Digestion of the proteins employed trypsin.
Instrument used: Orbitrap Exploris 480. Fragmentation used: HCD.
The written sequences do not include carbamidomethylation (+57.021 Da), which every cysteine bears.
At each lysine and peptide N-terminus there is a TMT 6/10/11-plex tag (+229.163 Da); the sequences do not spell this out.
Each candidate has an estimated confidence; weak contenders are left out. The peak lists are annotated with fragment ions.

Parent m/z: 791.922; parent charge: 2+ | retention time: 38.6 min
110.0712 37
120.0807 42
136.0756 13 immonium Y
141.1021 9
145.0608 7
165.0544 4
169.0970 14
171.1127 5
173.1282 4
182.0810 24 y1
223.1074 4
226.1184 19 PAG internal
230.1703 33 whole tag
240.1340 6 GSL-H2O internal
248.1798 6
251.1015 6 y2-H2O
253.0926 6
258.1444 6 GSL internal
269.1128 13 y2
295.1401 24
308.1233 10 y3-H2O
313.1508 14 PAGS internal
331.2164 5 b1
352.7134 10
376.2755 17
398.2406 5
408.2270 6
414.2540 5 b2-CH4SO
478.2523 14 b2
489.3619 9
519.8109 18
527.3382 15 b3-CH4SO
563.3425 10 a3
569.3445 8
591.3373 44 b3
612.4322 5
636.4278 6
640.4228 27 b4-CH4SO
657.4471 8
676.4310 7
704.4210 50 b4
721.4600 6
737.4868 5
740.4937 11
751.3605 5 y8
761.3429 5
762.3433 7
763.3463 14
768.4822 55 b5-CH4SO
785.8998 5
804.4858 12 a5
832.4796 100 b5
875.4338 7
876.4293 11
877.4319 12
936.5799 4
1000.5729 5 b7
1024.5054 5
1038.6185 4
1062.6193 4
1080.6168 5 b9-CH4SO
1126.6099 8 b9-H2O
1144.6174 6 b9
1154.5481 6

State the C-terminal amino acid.
Y (tyrosine).

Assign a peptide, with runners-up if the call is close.
TM[Oxidation]LLQPAGSLGSY
Certainty: very strong

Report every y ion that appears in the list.
y1, y2 and y8.

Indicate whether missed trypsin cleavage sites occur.
No.

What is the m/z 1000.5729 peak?
The peak at m/z 1000.5729 comes from b7, that is, the first 7 residues (TMLLQPA), charge 1+.

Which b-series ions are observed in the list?
b1, b2, b3, b4, b5, b7 and b9.